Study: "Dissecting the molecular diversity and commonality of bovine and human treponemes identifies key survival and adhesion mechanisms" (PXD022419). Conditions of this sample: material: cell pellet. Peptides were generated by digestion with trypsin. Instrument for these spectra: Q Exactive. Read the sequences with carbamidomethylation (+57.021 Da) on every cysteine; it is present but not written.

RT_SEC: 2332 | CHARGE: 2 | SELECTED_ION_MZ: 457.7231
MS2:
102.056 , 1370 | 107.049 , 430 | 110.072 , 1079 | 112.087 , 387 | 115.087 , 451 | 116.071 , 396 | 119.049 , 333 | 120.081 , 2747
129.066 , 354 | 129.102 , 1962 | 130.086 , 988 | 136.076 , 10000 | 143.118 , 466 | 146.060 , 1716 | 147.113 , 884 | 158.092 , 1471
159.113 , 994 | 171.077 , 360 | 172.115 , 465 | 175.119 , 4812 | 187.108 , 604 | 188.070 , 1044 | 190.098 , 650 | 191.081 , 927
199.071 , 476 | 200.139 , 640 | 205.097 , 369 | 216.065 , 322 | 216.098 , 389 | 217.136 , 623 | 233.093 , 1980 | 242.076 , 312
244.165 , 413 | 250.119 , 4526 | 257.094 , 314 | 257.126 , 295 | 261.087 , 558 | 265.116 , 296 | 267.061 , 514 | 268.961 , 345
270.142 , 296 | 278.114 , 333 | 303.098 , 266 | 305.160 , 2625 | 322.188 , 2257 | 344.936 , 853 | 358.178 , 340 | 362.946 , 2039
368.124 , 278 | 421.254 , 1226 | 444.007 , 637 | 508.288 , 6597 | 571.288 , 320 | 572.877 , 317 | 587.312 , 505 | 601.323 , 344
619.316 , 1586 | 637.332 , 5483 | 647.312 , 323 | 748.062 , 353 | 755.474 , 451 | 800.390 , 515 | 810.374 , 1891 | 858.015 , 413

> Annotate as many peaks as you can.
136.076 → immonium Y
508.288 → y4
637.332 → y5
175.119 → y1
250.119 → a2
120.081 → immonium F
305.160 → y2-NH3
322.188 → y2
619.316 → y5-H2O
158.092 → y1-NH3
102.056 → immonium E
421.254 → y3
159.113 → internal SV-CO
187.108 → internal SV
261.087 → b2-NH3
800.390 → y6
112.087 → immonium R-NH3
278.114 → b2

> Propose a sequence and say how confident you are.
NYESVFR (prob. 0.99)

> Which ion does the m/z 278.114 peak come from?
Identity of m/z 278.114: b2 - the first 2 residues (NY), charge 1+.